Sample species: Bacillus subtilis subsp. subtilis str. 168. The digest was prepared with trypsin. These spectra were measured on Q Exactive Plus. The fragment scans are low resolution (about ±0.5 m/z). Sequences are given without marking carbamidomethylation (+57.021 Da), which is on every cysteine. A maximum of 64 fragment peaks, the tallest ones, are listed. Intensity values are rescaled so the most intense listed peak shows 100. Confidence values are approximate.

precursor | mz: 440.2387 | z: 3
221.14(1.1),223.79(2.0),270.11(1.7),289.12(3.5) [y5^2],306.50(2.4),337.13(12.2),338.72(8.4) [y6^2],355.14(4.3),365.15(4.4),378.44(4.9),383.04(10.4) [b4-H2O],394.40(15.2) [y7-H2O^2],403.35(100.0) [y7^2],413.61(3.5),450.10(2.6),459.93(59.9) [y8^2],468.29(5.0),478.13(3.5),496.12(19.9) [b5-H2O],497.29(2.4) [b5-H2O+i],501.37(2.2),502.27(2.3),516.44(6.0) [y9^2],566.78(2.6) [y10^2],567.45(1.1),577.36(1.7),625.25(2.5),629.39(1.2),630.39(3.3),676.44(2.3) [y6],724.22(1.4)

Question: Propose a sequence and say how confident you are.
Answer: EGTLIEVMNGKK
Confidence: 0.99

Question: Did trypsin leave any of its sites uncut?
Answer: The count is 1, after K11.

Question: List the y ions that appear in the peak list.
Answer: y5, y6, y7, y8, y9 and y10.

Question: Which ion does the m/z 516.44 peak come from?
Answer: Identity of m/z 516.44: y9^2 - the last 9 residues (LIEVMNGKK), charge 2+.